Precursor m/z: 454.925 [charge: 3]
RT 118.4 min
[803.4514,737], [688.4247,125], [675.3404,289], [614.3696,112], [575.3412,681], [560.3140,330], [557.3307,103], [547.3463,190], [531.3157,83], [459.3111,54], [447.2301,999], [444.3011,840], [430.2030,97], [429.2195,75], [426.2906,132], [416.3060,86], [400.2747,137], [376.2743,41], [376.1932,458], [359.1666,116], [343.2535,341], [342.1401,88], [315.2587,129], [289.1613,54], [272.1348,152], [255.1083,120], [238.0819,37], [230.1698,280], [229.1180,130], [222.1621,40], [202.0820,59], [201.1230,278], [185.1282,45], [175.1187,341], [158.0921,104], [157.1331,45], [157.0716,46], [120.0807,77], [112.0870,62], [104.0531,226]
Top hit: [TMT6plex]-LTMLDIASNR (confidence 99%)
Monoisotopic mass: 1361.7540 Da; Matched intensity: 90%; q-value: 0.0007; Species: Mus musculus; Residues the ladder does not order: none
Matched peaks: immonium M at 104.0531, immonium R-NH3 at 112.0870, internal IA-CO at 157.1331, y1-NH3 at 158.0921, y1 at 175.1187, internal IA at 185.1282, internal LD-CO at 201.1230, internal SN at 202.0820, internal LD at 229.1180, cleaved tag at 230.1698, y2-NH3 at 272.1348, y2 at 289.1613, a1 at 315.2587, b1 at 343.2535, y3-NH3 at 359.1666, y3 at 376.1932, a2 at 416.3060, b2-H2O at 426.2906, y4-H2O at 429.2195, y4-NH3 at 430.2030, b2 at 444.3011, y4 at 447.2301, a3 at 547.3463, b3-H2O at 557.3307, y5 at 560.3140, b3 at 575.3412, y6 at 675.3404, b4 at 688.4247, b5 at 803.4514

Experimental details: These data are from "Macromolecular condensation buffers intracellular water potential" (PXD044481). Taxonomy: Mus musculus. Recorded for this sample: material: primary lung fibroblasts; tmt channels: control, hypoosmotic, hyperosmotic, low temperature, high temperature (duplicates) mixed in one run. Digestion protease: trypsin. Setup: Q Exactive, HCD.